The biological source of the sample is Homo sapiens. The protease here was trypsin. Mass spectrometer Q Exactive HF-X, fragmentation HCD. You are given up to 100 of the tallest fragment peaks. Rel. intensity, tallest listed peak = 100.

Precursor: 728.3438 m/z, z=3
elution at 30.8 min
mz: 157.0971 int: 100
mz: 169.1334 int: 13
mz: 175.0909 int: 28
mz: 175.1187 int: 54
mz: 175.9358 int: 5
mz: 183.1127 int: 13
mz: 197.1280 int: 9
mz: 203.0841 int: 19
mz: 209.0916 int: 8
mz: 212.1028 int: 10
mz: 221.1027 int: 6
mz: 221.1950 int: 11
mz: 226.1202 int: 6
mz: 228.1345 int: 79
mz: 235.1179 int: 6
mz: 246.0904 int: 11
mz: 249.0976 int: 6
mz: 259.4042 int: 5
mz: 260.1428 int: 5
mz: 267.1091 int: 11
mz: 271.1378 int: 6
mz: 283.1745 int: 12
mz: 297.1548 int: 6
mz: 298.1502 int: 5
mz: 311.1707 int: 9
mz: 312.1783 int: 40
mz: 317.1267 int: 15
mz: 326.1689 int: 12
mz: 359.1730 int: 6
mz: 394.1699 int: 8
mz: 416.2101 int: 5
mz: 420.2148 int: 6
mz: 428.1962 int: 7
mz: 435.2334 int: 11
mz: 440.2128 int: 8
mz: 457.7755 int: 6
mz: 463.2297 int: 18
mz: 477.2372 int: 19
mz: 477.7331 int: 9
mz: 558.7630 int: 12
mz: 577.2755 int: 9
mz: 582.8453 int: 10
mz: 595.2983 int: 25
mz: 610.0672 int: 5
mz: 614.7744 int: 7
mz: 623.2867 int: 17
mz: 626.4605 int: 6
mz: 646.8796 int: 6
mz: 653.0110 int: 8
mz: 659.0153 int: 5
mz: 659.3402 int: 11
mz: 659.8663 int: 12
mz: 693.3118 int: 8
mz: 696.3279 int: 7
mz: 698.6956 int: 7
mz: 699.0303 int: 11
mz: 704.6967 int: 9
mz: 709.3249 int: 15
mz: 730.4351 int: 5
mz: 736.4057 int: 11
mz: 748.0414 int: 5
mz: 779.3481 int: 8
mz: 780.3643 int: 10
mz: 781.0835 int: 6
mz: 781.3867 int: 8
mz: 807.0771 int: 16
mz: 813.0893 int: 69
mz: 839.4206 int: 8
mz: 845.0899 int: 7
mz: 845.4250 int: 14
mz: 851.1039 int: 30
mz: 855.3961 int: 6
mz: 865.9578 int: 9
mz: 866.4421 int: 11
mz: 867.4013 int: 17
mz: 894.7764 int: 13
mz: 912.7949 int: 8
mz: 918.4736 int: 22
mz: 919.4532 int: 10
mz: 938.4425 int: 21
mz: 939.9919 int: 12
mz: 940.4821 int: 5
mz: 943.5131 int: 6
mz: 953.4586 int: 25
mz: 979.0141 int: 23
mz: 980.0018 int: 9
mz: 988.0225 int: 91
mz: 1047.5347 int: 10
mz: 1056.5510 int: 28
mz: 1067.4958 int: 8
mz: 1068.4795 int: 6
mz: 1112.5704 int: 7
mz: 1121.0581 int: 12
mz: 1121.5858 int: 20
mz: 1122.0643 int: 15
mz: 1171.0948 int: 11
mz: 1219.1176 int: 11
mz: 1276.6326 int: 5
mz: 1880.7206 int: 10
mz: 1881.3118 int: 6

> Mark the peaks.
y1	175.12
y2	312.18
y5	595.30
y5 2+	298.15
y6	709.32
y7	780.36
y8	867.40
y9	938.44
y10	1067.50
b6	736.41
b7	839.42
b7 2+	420.21
b8	953.46
b8 2+	477.24
b9 2+	558.76
b10 2+	623.29
y5-H2O	577.28
b10-NH3 2+	614.77
b12-H2O 2+	693.31

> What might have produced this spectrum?
RHEVTICNYEASANPADHR
Assignment confidence: highly likely

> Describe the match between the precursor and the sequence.
Referenced to the computed m/z of 728.3397, the error is +5.6 ppm.

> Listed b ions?
b6, b7, b8, b9 and b10.